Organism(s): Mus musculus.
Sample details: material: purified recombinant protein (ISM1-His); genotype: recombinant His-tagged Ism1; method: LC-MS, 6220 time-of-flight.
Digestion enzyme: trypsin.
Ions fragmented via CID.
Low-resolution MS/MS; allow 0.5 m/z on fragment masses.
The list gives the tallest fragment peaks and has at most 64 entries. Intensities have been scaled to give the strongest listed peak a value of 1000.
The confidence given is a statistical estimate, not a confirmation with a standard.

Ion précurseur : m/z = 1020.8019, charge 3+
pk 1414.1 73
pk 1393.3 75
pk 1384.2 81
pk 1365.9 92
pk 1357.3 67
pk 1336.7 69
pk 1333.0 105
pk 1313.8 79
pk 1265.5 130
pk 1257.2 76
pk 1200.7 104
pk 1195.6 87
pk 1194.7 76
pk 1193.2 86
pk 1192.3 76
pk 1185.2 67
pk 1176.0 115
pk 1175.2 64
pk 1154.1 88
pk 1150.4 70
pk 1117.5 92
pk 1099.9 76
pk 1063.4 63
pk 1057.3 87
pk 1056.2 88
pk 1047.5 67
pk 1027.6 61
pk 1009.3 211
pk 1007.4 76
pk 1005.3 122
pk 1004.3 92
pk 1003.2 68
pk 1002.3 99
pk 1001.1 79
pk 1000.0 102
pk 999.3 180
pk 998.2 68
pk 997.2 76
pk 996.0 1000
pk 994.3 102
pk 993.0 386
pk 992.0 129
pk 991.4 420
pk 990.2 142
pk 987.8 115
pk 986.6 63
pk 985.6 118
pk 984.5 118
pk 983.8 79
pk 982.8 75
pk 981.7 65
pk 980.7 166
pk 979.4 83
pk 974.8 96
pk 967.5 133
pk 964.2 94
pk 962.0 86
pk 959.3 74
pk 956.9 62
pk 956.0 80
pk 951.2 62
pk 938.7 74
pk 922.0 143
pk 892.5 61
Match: SM[+15.9949]LSLESTTLAAQHC[+71.0371]C[+71.0371]YGDNM[+15.9949]QLITR
Confidence in the match: probable, 85%
Runners-up: anything else (outside chance, 15%)
From protein: Isthmin-1 (Ism1, A2ATD1) | Residues: 361-386
Explained peaks: {"y15++": 956.0, "y16++": 991.4, "y9": 1063.4, "y21++": 1257.2, "y22++": 1313.8, "b23++": 1336.7, "y23++": 1357.3, "b24++": 1393.3}